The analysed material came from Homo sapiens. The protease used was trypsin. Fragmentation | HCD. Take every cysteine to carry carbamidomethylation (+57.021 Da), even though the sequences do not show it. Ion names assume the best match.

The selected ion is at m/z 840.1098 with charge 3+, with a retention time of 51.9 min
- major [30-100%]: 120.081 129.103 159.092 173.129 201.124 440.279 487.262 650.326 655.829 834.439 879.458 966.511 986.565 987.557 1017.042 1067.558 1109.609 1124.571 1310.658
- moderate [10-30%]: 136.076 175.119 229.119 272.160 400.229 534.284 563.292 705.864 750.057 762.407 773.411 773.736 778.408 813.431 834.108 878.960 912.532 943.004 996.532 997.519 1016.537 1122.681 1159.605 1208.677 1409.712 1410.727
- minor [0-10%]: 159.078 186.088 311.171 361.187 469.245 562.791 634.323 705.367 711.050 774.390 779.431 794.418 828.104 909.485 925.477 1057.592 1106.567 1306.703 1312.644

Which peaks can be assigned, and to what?
175.12,y1 +R
400.23,y3 +PQ
487.26,y4 +S
650.33,y5 +Y
778.41,y6 +K
879.46,y7 +T
966.51,y8 +S
1067.56,y9 +T
534.28,y9²⁺
1124.57,y10 +G
562.79,y10²⁺
1310.66,y11 +W
655.83,y11²⁺
1409.71,y12 +V
705.37,y12²⁺
878.96,y15²⁺ +YAL
943.00,y16²⁺ +K
1159.61,y20²⁺
201.12,b2 +SL
272.16,b3 +A
634.32,b6 +SQF
762.41,b7 +K
925.48,b8 +Y
996.53,b9 +A
1109.61,b10 +L
1208.68,b11 +V
1016.54,b18²⁺
1106.57,y10-H2O
469.25,b5-H2O
173.13,a2
834.11,parent-H2O³⁺
834.44,parent-NH3³⁺
159.08,int(AS)
120.08,F immonium
136.08,Y immonium
159.09,W immonium
1017.04,b18²⁺ M+1
1410.73,y12 M+1

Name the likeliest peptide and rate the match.
SLASQFKYALVWGTSTKYSPQR
How sure: 99%

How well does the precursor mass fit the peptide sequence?
The mass error is +2.4 ppm, as the calculated m/z is 840.1078.

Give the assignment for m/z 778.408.
At m/z 778.408: y6, corresponding to the last 6 residues (KYSPQR), charge 1+.

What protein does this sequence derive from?
Developmentally-regulated GTP-binding protein 2 (DRG2, P55039), residues 325 to 346.